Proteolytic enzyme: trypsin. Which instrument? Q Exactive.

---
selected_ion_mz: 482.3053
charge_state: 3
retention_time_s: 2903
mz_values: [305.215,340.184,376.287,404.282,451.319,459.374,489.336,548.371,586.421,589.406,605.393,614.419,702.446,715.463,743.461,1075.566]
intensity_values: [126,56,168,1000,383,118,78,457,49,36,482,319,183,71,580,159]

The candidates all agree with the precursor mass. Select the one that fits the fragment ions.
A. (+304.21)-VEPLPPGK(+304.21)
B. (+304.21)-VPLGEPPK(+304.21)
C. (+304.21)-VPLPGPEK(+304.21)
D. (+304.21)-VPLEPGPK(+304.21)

D, peptide (+304.21)-VPLEPGPK(+304.21). Matched b and y ions stand at 5 for A, 4 for B, 3 for C and 7 for D.

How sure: firm
Matched peaks: 305.215 [whole tag] | 340.184 [internal PLE] | 376.287 [a_1] | 404.282 [b_1] | 451.319 [y_1] | 548.371 [y_2] | 586.421 [a_3] | 605.393 [y_3] | 614.419 [b_3] | 702.446 [y_4] | 715.463 [a_4] | 743.461 [b_4]